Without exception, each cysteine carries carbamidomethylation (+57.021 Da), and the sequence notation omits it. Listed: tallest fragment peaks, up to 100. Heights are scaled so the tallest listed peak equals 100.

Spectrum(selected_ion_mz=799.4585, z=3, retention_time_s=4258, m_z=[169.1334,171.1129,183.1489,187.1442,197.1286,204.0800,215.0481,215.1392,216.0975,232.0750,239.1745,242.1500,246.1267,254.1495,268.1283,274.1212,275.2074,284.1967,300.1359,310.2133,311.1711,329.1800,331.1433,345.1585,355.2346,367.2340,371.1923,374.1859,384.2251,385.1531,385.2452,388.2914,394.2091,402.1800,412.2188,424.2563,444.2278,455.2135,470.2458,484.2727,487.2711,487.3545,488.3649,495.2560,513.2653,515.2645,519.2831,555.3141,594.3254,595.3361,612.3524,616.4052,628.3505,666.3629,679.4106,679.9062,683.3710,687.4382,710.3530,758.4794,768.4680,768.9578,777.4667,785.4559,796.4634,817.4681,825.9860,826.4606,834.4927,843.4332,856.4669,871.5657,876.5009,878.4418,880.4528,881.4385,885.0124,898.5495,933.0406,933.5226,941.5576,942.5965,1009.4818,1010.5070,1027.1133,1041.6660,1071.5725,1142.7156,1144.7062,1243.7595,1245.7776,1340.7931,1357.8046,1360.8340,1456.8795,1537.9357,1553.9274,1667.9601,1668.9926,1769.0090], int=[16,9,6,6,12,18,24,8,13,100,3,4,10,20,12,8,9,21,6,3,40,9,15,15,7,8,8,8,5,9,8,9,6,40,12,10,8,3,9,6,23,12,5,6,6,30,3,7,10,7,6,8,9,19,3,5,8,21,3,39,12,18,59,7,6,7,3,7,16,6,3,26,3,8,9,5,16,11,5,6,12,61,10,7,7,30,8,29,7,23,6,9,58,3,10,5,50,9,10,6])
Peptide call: ACIGIITNPVNTTVAIAAEVLKK [0.99]
Modified residues: only the fixed ones; Theoretical neutral mass: 2395.3509 Da; Share of listed intensity explained: 75%; Precursor neutral mass: 2395.354 Da; Order taken from the database: A1-C2
Peaks accounted for: y2 275.2074; y3 388.2914; y4 487.3545; y5 616.4052; y6 687.4382; y7 758.4794; y8 871.5657; y9 942.5965; y10 1041.6660; y11 1142.7156; y12 1243.7595; y13 1357.8046; y13++ 679.4106; y14 1456.8795; y15 1553.9274; y15++ 777.4667; y16 1667.9601; y16++ 834.4927; y17 1769.0090; y17++ 885.0124; y18++ 941.5576; b2 232.0750; b3 345.1585; b4 402.1800; b5 515.2645; b6 628.3505; b8 843.4332; y13-NH3 1340.7931; y15-H2O++ 768.4680; y15-NH3++ 768.9578; y17-NH3++ 876.5009; y18-NH3++ 933.0406; a2 204.0800; a4 374.1859; a5 487.2711; internal-PV-CO 169.1334; internal-IG 171.1129; internal-IT-CO 187.1442; internal-PV 197.1286; internal-IT 215.1392; internal-TN 216.0975; internal-CI-CO 246.1267; internal-CI 274.1212; internal-IGI 284.1967; internal-NPV 311.1711; internal-ITN 329.1800; internal-CIG 331.1433; internal-VAIA 355.2346; internal-AAEV 371.1923; internal-GIIT 385.2452; internal-TNPV 412.2188; internal-CIGI 444.2278; internal-PVNTT 513.2653; y13++ M+1 679.9062

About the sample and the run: enzyme=trypsin. Tandem mass spectra were obtained on Q Exactive HF by means of HCD fragmentation.